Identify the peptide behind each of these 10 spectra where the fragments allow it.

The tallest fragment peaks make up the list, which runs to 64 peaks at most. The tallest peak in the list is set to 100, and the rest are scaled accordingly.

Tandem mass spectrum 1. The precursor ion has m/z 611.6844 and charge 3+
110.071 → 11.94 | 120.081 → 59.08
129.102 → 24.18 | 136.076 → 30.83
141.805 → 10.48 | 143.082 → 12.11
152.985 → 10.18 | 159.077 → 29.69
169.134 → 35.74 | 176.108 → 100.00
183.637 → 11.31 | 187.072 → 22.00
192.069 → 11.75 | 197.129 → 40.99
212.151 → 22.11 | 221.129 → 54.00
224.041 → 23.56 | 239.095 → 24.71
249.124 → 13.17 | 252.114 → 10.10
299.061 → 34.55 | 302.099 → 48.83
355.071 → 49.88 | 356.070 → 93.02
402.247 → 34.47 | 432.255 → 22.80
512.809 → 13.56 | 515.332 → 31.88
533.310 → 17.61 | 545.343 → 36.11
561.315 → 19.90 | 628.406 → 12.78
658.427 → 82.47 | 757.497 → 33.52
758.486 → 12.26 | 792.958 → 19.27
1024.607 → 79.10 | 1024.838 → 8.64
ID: FTPVINHPEVAILGIGR 90%
Protein: Dihydrolipoyllysine-residue acetyltransferase component of pyruvate dehydrogenase complex (pdhC, P21883)
Measured neutral mass: 1832.031 Da
Peptide ends: one end was not made by the enzyme
Marked peaks: 110.071 is H immonium, 120.081 is F immonium, 221.129 is a(2), 249.124 is b(2), 402.247 is y(4), 512.809 is y(10)^2, 515.332 is y(5), 561.315 is internal PVINH, 628.406 is y(6), 792.958 is y(15)^2, 1024.607 is y(10)

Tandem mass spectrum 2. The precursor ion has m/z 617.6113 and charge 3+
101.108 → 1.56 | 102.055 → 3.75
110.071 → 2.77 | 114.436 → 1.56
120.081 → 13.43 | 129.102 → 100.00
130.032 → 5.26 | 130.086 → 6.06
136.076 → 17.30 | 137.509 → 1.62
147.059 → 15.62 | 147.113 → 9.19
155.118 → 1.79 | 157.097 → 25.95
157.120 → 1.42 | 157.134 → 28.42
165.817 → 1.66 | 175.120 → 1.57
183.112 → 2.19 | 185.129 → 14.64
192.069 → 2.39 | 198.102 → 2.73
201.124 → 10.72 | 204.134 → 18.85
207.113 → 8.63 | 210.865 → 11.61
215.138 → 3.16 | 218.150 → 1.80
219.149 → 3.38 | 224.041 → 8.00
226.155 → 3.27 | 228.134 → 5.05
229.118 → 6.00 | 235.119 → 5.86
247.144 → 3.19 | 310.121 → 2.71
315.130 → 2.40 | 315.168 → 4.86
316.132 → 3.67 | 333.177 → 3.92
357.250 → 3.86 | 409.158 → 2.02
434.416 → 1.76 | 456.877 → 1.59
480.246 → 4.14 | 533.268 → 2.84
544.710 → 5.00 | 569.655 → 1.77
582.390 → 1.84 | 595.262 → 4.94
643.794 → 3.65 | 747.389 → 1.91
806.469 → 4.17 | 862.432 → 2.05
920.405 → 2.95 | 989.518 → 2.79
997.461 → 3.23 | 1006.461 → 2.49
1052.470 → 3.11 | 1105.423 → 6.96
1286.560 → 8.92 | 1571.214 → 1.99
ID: GVAYC[+71.0371]PHC[+71.0371]DGP[+15.9949]LFEGK 25%; GVAYC[+71.0371]PH[+15.9949]C[+71.0371]DGPLFEGK 10%; another sequence or form 65%
These differ only in where the modification sits.
Measured neutral mass: 1849.812 Da
Marked peaks under the best match: 101.108 is K immonium, 102.055 is E immonium, 110.071 is H immonium, 120.081 is F immonium, 129.102 is a(2), 130.086 is y(1)-17, 136.076 is Y immonium, 147.113 is y(1), 157.097 is b(2), 204.134 is y(2), 228.134 is b(3), 235.119 is internal PH, 315.168 is y(3)-18, 333.177 is y(3), 480.246 is y(4), 643.794 is y(11)^2, 1052.470 is y(9)

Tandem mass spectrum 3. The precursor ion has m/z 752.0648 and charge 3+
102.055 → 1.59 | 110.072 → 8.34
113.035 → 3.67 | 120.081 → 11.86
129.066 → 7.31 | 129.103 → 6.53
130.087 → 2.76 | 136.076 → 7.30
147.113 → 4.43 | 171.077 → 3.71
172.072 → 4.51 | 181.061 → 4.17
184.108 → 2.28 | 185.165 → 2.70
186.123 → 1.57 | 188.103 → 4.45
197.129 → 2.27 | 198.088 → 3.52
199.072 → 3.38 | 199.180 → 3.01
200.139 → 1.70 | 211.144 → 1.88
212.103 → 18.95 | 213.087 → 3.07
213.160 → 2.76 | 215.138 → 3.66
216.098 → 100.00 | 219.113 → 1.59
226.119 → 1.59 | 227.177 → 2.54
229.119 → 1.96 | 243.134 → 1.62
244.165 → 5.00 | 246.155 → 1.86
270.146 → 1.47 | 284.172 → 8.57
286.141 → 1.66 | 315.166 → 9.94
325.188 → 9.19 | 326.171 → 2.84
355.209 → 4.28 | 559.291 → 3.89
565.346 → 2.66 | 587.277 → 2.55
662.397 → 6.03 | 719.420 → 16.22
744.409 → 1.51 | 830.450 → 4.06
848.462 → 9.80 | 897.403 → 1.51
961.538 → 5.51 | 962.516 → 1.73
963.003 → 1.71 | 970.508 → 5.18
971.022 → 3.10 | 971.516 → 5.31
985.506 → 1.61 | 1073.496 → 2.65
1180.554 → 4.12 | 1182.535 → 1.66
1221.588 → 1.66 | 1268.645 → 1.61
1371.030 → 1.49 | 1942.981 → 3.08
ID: TNVPNIYAIGDIIEGPPLAHK + a sodium ion in place of a proton (+21.982 Da) (site open) 90%
Protein: Dihydrolipoyl dehydrogenase (pdhD, P21880)
Measured neutral mass: 2253.173 Da
Marked peaks: 102.055 is E immonium, 110.072 is H immonium, 129.103 is y(1)-18, 130.087 is y(1)-17, 136.076 is Y immonium, 147.113 is y(1), 184.108 is internal PN-28, 188.103 is a(2), 197.129 is internal VP, 198.088 is b(2)-18, 199.072 is b(2)-17, 199.180 is internal II-28, 211.144 is internal PL, 212.103 is internal PN, 215.138 is internal IE-28, 216.098 is b(2), 227.177 is internal II, 243.134 is internal IE, 284.172 is y(2), 315.166 is b(3), 325.188 is internal PNI, 355.209 is y(3), 559.291 is internal PNIYA, 565.346 is y(5), 662.397 is y(6), 719.420 is y(7), 830.450 is y(8)-18, 848.462 is y(8), 961.538 is y(9), 970.508 is y(18)^2, 1180.554 is b(11), 1268.645 is y(12)

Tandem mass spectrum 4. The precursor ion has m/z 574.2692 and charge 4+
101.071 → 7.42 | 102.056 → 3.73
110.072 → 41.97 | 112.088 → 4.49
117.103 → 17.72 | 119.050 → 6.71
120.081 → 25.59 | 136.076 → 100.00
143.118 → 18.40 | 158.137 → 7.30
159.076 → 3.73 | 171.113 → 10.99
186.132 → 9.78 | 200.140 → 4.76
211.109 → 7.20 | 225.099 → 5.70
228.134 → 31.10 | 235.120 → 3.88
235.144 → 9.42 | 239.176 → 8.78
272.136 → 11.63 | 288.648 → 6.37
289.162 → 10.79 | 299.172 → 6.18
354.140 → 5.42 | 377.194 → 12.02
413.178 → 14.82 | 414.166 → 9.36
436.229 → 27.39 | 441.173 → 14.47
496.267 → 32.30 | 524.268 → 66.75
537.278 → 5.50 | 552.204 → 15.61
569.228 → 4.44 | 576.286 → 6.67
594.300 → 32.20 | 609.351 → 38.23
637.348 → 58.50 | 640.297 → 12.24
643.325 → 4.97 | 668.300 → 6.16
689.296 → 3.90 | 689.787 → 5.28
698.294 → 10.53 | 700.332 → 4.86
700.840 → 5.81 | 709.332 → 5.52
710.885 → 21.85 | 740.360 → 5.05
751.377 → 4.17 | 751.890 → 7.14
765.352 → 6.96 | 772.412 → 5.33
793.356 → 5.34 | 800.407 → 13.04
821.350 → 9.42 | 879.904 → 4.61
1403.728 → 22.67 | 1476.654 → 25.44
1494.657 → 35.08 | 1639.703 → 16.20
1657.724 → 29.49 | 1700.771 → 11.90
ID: RYGFIYVDRDNEGN[+0.9840]GTFNR 75%; RYGFIYVDRDN[+0.9840]EGNGTFNR 20%
These differ only in where the modification sits.
Protein: Aryl-phospho-beta-D-glucosidase BglH (bglH, P40740)
Measured neutral mass: 2293.048 Da
Marked peaks under the best match: 102.056 is E immonium, 112.088 is R-17 immonium, 120.081 is F immonium, 136.076 is Y immonium, 159.076 is internal GT, 272.136 is y(2)-17, 288.648 is y(5)-18^2, 289.162 is y(2), 377.194 is b(3), 436.229 is y(3), 496.267 is a(4), 524.268 is b(4), 537.278 is y(4), 576.286 is y(5)-18, 594.300 is y(5), 609.351 is a(5), 637.348 is b(5), 643.325 is b(10)^2, 689.296 is y(12)-18^2, 689.787 is y(12)-17^2, 698.294 is y(12)^2, 700.332 is b(11)^2, 700.840 is b(11)^2 iso1, 709.332 is y(6), 772.412 is a(6), 800.407 is b(6), 1476.654 is y(13)-18, 1494.657 is y(13), 1639.703 is y(14)-18, 1657.724 is y(14), 1700.771 is b(14)

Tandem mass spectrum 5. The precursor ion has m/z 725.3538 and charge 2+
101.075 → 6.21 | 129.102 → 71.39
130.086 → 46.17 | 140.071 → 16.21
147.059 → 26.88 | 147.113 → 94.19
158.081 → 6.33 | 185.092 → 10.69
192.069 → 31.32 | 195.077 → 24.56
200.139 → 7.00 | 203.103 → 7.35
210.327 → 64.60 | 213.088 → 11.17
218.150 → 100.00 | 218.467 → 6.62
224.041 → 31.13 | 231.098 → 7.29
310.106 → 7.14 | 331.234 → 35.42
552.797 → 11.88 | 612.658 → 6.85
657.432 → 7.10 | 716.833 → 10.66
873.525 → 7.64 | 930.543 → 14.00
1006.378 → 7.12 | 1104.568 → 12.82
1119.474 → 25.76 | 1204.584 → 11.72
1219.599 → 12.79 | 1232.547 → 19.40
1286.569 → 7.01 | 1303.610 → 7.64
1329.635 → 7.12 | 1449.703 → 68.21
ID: ETDC[+71.0371]GTDRGILAK 90%
Protein: DNA-directed RNA polymerase subunit beta' (rpoC, P37871)
Measured neutral mass: 1448.693 Da
Marked peaks: 129.102 is y(1)-18, 130.086 is y(1)-17, 147.113 is y(1), 200.139 is y(2)-18, 203.103 is a(2), 213.088 is b(2)-18, 218.150 is y(2), 231.098 is b(2), 331.234 is y(3), 552.797 is y(10)^2, 657.432 is y(6), 716.833 is p-17^2, 873.525 is y(8), 930.543 is y(9), 1006.378 is b(9), 1104.568 is y(10), 1119.474 is b(10), 1219.599 is y(11), 1232.547 is b(11), 1286.569 is b(12)-17, 1303.610 is b(12), 1449.703 is p

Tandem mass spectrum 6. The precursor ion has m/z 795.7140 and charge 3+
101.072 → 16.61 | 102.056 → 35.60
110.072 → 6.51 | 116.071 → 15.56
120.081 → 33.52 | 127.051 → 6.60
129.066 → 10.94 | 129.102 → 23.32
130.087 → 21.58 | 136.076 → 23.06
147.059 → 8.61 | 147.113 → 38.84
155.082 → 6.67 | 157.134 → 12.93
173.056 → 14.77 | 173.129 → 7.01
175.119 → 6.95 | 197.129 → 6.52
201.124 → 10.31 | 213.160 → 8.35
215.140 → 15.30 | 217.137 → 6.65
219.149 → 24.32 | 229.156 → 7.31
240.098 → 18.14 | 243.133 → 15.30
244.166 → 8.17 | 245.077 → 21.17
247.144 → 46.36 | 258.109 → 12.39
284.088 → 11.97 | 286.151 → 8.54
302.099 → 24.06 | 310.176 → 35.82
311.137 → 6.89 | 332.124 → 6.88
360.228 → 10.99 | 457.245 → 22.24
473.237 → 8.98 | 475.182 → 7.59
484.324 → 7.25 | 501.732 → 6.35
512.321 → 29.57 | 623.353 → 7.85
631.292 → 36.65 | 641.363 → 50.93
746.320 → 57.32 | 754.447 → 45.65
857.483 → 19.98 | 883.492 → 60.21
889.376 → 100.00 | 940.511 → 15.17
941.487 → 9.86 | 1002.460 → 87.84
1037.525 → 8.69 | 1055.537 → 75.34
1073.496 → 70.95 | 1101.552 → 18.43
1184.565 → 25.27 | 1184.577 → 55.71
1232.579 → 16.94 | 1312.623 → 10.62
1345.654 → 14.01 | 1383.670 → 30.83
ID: ERLIELEGDEQALE[+14.0157]DC[+71.0371]FYK 40%; another sequence or form 60%
Measured neutral mass: 2384.120 Da
Marked peaks: 101.072 is Q immonium, 102.056 is a(1), 120.081 is F immonium, 129.102 is y(1)-18, 130.087 is y(1)-17, 136.076 is Y immonium, 147.113 is y(1), 173.056 is internal GD, 215.140 is internal IE-28, 240.098 is internal EQ-18, 243.133 is internal IE, 245.077 is internal DE, 258.109 is internal EQ, 284.088 is internal EGD-18, 286.151 is b(2), 302.099 is internal EGD, 310.176 is y(2), 311.137 is internal FY, 457.245 is y(3), 484.324 is a(4), 501.732 is y(7)^2, 512.321 is b(4), 623.353 is b(5)-18, 631.292 is y(4), 641.363 is b(5), 746.320 is y(5), 754.447 is b(6), 883.492 is b(7), 889.376 is y(6), 940.511 is b(8), 1002.460 is y(7), 1037.525 is b(9)-18, 1055.537 is b(9), 1073.496 is y(8), 1184.577 is b(10), 1383.670 is b(12)

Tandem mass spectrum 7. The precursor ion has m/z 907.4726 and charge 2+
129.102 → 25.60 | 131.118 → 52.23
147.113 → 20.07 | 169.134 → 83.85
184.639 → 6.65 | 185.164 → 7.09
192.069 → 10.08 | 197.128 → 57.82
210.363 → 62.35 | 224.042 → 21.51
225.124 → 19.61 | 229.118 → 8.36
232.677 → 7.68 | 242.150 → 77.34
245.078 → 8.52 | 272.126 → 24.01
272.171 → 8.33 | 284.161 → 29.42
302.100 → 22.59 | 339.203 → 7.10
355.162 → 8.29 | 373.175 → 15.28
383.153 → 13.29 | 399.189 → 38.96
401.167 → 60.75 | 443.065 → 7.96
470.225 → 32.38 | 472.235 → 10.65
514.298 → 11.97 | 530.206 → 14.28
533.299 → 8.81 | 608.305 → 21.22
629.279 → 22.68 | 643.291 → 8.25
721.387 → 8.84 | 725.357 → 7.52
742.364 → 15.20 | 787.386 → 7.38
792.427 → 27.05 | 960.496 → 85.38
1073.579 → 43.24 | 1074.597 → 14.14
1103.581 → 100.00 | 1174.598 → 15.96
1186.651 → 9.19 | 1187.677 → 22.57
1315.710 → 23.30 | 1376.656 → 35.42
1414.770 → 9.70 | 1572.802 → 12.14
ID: IQPVSDAPVN[+0.9840]AISTC[+71.0371]VK 85%; another sequence or form 15%
Protein: Putative formate dehydrogenase YrhE (yrhE, Q795Y4)
Measured neutral mass: 1812.931 Da
Marked peaks: 129.102 is y(1)-18, 147.113 is y(1), 225.124 is b(2)-17, 242.150 is b(2), 284.161 is internal PVS, 339.203 is b(3), 399.189 is internal PVSD, 470.225 is internal PVSDA, 608.305 is y(5), 721.387 is y(6), 792.427 is y(7), 1103.581 is y(10), 1174.598 is y(11), 1376.656 is y(13), 1572.802 is y(15)

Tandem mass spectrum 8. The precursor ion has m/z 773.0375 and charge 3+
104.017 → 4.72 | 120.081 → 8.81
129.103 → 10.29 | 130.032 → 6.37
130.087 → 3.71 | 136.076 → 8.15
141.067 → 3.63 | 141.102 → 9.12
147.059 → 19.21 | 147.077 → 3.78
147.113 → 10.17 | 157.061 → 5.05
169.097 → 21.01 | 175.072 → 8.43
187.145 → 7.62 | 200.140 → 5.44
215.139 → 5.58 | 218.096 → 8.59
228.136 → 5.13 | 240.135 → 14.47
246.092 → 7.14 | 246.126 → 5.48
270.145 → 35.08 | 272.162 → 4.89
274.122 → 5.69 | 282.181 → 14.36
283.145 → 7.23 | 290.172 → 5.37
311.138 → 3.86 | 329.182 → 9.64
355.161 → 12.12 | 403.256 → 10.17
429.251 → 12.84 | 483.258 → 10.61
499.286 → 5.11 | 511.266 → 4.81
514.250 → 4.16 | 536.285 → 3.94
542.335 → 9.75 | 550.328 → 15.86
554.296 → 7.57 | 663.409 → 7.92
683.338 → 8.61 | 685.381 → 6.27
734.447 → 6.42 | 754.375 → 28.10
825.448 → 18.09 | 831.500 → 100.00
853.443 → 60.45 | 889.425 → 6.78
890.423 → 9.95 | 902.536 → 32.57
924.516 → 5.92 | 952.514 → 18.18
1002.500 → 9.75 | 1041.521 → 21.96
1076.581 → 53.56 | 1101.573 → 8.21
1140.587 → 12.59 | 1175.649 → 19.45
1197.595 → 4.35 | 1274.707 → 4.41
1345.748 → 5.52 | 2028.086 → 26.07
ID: unknown
Measured neutral mass: 2316.091 Da

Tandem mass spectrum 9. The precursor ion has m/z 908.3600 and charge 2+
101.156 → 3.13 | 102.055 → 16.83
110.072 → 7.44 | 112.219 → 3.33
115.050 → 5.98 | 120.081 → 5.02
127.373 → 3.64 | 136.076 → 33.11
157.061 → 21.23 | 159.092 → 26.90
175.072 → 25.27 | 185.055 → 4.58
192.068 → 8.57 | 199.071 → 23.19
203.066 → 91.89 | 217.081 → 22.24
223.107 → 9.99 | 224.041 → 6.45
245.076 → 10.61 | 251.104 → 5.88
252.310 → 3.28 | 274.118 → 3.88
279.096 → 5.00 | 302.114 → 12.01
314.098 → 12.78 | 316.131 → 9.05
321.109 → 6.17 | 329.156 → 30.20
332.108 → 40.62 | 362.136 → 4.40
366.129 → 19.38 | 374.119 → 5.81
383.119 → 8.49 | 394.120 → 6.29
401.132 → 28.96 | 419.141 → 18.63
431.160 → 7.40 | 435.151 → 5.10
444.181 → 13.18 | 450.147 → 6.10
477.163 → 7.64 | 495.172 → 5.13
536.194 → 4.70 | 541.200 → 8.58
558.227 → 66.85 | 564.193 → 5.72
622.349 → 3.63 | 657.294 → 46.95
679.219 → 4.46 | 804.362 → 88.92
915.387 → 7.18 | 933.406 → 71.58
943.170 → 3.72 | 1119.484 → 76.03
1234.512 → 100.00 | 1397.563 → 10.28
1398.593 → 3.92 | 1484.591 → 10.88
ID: SDESYDWEFVNDN[-17.0265]GR 70%; another sequence or form 30%
Measured neutral mass: 1814.705 Da
Marked peaks: 102.055 is E immonium, 120.081 is F immonium, 136.076 is Y immonium, 159.092 is W immonium, 175.072 is a(2), 185.055 is b(2)-18, 199.071 is internal ES-18, 203.066 is b(2), 217.081 is internal ES, 223.107 is internal SY-28, 245.076 is internal DE, 251.104 is internal SY, 274.118 is internal DW-28, 279.096 is internal YD, 302.114 is internal DW, 314.098 is b(3)-18, 316.131 is internal WE, 329.156 is y(3), 332.108 is b(3), 366.129 is internal SYD, 401.132 is b(4)-18, 419.141 is b(4), 444.181 is y(4), 495.172 is internal DESY, 541.200 is y(5)-17, 558.227 is y(5), 564.193 is b(5)-18, 657.294 is y(6), 679.219 is b(6)-18, 804.362 is y(7), 915.387 is y(8)-18, 933.406 is y(8), 1119.484 is y(9), 1234.512 is y(10), 1397.563 is y(11)

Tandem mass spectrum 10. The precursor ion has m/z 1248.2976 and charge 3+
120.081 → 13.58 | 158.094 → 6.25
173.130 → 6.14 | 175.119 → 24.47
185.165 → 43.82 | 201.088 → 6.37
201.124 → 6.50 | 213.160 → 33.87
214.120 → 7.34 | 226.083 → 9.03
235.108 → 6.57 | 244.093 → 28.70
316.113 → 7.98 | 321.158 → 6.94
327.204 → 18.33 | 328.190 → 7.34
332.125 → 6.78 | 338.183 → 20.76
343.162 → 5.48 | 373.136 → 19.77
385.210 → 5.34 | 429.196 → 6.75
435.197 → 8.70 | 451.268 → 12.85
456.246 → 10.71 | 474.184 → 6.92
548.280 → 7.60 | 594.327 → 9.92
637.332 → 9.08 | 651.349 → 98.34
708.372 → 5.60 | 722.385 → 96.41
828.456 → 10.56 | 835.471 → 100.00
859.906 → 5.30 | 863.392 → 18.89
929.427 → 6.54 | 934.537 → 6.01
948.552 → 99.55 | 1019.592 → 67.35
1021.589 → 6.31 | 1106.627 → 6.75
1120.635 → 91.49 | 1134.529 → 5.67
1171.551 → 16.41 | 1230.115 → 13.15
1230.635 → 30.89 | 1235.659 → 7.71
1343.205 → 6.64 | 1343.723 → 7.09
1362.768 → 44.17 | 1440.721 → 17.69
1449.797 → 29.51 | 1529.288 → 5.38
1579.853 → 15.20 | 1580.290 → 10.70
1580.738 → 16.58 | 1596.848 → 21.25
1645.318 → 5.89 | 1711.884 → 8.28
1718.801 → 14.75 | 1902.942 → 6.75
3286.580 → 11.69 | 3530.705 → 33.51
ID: IVNEETNEELIRYDLAEDFSIETAIIAGE[+14.0157]LYR 90%
Protein: General stress protein 16U (yceD, P80875)
Measured neutral mass: 3741.871 Da
Marked peaks: 120.081 is F immonium, 158.094 is y(1)-17, 173.130 is internal SI-28, 175.119 is y(1), 185.165 is a(2), 201.088 is internal AE, 201.124 is internal SI, 213.160 is b(2), 214.120 is internal VN, 226.083 is internal NE-18, 235.108 is internal FS, 244.093 is internal NE, 316.113 is internal AED, 321.158 is y(2)-17, 327.204 is b(3), 338.183 is y(2), 343.162 is internal VNE, 373.136 is internal NEE, 385.210 is internal IAGE[+14.0157], 429.196 is internal DLAE, 435.197 is internal RYD, 451.268 is y(3), 456.246 is b(4), 474.184 is internal NEET, 548.280 is internal IRYD, 594.327 is y(4), 651.349 is y(5), 722.385 is y(6), 835.471 is y(7), 859.906 is b(14)^2, 929.427 is b(8), 948.552 is y(8), 1019.592 is y(9), 1120.635 is y(10), 1171.551 is b(10), 1230.115 is y(21)^2, 1343.205 is y(23)^2, 1362.768 is y(12), 1440.721 is b(12), 1449.797 is y(13), 1529.288 is y(26)^2, 1579.853 is y(14)-17, 1596.848 is y(14), 1711.884 is y(15), 1718.801 is b(14), 1902.942 is b(16), 3530.705 is y(30)

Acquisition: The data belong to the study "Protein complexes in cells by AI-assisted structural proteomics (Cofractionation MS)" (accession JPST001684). The sample material stems from Bacillus subtilis subsp. subtilis str. 168. The peptides come from proteins digested with trypsin. The data come from Q Exactive.